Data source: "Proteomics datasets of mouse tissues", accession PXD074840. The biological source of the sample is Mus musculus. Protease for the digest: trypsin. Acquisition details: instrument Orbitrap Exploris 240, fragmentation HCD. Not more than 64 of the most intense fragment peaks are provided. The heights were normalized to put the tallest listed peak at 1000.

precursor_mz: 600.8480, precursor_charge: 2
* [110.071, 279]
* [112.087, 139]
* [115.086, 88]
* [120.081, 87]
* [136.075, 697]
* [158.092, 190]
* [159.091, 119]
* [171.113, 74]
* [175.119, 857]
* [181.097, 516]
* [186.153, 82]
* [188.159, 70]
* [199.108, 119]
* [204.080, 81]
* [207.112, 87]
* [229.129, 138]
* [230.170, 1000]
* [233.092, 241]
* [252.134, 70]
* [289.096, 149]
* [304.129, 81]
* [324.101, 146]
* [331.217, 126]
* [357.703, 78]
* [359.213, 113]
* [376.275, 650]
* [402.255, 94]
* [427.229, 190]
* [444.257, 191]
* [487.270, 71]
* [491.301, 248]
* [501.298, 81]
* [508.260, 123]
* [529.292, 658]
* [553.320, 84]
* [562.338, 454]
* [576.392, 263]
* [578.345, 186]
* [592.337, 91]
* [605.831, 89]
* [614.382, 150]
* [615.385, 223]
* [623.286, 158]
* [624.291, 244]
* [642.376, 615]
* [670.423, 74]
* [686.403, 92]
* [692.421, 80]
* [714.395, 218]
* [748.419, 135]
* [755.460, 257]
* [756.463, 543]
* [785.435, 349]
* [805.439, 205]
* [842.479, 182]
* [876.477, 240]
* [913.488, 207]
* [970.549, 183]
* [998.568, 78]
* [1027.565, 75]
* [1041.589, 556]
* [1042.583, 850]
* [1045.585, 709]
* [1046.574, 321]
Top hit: [TMT6plex]-EQNLAQLR - confident, 98%
PTMs: a TMT 6/10/11-plex tag on the N-terminus
Elemental formula: C48[13C]4H90N15[15N]O16
Precursor error: -0.9 ppm
Share of listed intensity explained: 23%
Protein match: Medium-chain acyl-CoA ligase ACSF2, mitochondrial (Acsf2, Q8VCW8)
Position in protein: 239-246
Labelled peaks: 230.170 whole tag, 175.119 y1, 785.435 b5, 714.395 b4, 913.488 b6, 158.092 y1-NH3, 842.479 y7, 112.087 imm(R-NH3), 331.217 a1, 359.213 b1, 686.403 a4, 592.337 parent-NH3++, 487.270 b2
Likely interfering peptide: [TMT6plex]-GGGQIIPTAR (2+), giving 444.257 y4, 529.292 b4, 642.376 b5, 670.423 y6, 755.460 b6